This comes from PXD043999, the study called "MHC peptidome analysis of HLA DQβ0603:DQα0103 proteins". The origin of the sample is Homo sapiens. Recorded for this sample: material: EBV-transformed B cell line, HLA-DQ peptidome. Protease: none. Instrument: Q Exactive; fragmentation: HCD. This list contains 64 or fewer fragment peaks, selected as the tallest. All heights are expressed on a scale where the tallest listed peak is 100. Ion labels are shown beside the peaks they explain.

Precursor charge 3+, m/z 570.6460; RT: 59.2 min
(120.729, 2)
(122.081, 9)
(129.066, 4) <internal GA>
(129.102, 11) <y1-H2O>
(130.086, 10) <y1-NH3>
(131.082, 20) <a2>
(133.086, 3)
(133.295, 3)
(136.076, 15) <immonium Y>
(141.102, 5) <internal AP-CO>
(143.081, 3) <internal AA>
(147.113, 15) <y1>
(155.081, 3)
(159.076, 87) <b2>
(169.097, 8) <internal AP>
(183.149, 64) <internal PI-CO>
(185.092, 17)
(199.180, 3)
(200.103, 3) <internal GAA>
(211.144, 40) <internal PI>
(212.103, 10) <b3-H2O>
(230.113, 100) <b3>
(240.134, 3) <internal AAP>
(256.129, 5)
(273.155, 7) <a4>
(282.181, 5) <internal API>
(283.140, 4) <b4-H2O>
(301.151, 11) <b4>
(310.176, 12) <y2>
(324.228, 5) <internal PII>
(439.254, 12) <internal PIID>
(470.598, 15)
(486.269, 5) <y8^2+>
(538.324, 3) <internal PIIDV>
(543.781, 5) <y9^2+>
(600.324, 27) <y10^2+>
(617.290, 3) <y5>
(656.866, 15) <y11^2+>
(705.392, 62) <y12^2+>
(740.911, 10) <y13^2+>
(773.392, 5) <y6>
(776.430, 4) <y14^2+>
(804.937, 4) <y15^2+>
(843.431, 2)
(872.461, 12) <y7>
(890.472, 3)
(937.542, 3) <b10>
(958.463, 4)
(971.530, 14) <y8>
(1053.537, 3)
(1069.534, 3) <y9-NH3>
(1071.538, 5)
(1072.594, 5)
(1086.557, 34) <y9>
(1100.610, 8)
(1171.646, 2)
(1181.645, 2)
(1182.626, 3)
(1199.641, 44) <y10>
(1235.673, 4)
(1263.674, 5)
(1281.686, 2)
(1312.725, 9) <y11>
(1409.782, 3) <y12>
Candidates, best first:
- TGAAPIIDVVRSGYYK	0.99
Mods: none
Bonds covered: 13 of 15
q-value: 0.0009
Source protein: Large ribosomal subunit protein uL15 (RPL27A, P46776)
Protein positions: 95-110
Species: Homo sapiens
Observed mass: 1708.916 Da
Order not shown by the fragments: S12-Y14